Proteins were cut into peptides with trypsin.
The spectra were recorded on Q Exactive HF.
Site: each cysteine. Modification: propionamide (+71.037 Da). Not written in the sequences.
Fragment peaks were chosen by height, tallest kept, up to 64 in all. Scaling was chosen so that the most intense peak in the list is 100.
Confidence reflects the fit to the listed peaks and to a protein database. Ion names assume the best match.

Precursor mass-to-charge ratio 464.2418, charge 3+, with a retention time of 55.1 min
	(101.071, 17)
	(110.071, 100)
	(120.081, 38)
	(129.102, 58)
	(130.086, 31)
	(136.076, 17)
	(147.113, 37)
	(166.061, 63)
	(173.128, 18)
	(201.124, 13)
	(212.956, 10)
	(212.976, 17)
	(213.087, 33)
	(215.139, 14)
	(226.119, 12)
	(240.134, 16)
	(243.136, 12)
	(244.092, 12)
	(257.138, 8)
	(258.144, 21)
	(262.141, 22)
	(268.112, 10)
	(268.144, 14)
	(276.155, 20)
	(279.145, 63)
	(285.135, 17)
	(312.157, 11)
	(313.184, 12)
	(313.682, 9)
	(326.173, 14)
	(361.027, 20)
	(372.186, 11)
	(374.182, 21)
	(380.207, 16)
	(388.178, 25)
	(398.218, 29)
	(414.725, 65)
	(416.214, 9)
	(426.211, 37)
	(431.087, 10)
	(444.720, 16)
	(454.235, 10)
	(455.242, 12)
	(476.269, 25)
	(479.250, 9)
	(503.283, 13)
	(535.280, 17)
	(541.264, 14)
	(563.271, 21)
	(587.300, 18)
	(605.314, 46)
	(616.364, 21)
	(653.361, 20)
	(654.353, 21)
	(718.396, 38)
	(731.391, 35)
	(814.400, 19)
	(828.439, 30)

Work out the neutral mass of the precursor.
Computed: 1389.704 Da. Method: (m/z − 1.00728) × 3.

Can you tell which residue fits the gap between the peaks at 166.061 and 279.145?
The two peaks differ by 113.084; this matches leucine or isoleucine (L/I), residue mass 113.084.

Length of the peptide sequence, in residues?
Residues: 11.

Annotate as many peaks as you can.
Q immonium at 101.071; H immonium at 110.071; F immonium at 120.081; y1-H2O at 129.102; y1-NH3 at 130.086; y1 at 147.113; b1 at 166.061; internal PD at 213.087; y4-H2O++ at 243.136; internal QD at 244.092; internal FH-CO at 257.138; y2 at 262.141; b2 at 279.145; internal FH at 285.135; internal PDL at 326.173; y3-H2O at 372.186; b6++ at 388.178; a3 at 398.218; y7++ at 414.725; b3 at 426.211; b7++ at 444.720; y4 at 503.283; b4 at 563.271; y5 at 616.364; y6 at 731.391; y7 at 828.439

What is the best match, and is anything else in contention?
(+27.99)-HLFHPDLLQDK
Confidence: strong

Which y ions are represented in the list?
y1, y2, y4, y5, y6 and y7.